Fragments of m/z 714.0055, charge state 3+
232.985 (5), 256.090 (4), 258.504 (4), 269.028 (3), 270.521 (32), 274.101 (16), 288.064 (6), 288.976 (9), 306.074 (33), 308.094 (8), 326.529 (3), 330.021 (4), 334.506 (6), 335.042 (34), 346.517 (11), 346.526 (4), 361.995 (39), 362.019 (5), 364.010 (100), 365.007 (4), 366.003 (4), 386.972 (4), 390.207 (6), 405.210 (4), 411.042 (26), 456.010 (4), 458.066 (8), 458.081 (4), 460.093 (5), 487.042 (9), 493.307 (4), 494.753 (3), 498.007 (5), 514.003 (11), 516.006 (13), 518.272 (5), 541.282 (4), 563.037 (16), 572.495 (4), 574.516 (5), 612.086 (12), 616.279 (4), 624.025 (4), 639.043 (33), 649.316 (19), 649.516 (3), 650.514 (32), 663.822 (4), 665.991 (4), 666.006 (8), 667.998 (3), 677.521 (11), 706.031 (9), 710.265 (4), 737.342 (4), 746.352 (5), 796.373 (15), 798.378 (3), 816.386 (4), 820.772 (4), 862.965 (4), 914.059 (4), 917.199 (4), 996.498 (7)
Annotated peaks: y(3) +SQR 390.207; y(4) +Q 518.272; y(5) +M 649.316; y(6) +F 796.373; y(8) +SL 996.498; b(13)(2+) 616.279; b(15)(2+) +LF 746.352; b(9)-17 798.378; b(14)-18(2+) 663.822; b(15)-18(2+) 737.342
Best hit: GIKGGSDEAAEESLFMQSQR
P(correct): 90%
Modifications: none | Molecular formula: C88H142N26O34S | Monoisotopic mass: 2138.9902 Da | Error: +2.1 ppm | Bonds covered: 6 of 19 | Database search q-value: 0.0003 | Precursor neutral mass: 2138.995 Da

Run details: Sample source (organism): Mus musculus. Conditions of this sample: material: muscle; extract: endogenous peptide extract. Measurement was carried out with no protease digestion. Acquired on timsTOF HT.